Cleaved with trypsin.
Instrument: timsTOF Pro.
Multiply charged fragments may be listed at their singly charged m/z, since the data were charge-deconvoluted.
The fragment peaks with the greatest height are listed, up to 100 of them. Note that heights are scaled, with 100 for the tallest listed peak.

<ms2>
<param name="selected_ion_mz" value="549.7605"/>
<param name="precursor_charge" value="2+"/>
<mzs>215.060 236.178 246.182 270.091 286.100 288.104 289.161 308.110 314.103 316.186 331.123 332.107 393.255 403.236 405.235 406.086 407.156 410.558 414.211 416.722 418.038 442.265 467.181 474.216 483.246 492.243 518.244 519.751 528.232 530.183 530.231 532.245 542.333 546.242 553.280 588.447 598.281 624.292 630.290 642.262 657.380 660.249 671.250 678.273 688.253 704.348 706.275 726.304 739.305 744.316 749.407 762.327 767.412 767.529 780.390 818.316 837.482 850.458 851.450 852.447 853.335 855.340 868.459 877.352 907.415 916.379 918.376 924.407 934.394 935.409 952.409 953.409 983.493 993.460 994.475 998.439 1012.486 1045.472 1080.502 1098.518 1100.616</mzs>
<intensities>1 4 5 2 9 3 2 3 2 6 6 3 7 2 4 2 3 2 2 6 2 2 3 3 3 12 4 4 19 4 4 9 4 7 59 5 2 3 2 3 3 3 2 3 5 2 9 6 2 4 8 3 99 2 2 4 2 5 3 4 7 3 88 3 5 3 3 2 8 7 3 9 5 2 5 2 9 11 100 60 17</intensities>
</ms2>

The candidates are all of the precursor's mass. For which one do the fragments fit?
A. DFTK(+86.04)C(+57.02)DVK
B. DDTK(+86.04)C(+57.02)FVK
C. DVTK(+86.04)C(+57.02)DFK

The answer is B. Looking at matched b and y ions, we get 5 for A, 12 for B and 3 for C.

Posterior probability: 0.90
Marked peaks: 246.182 -> y(2); 393.255 -> y(3); 553.280 -> y(4); 767.412 -> y(5); 868.459 -> y(6); 983.493 -> y(7); 492.243 -> y(7)(2+); 332.107 -> b(3); 546.242 -> b(4); 706.275 -> b(5); 853.335 -> b(6); 952.409 -> b(7); 850.458 -> y(6)-H2O; 851.450 -> y(6)-NH3; 483.246 -> y(7)-H2O(2+); 314.103 -> b(3)-H2O; 528.232 -> b(4)-H2O; 688.253 -> b(5)-H2O; 934.394 -> b(7)-H2O; 518.244 -> a(4); 678.273 -> a(5); 1098.518 -> prec; 316.186 -> int TK(+86.04)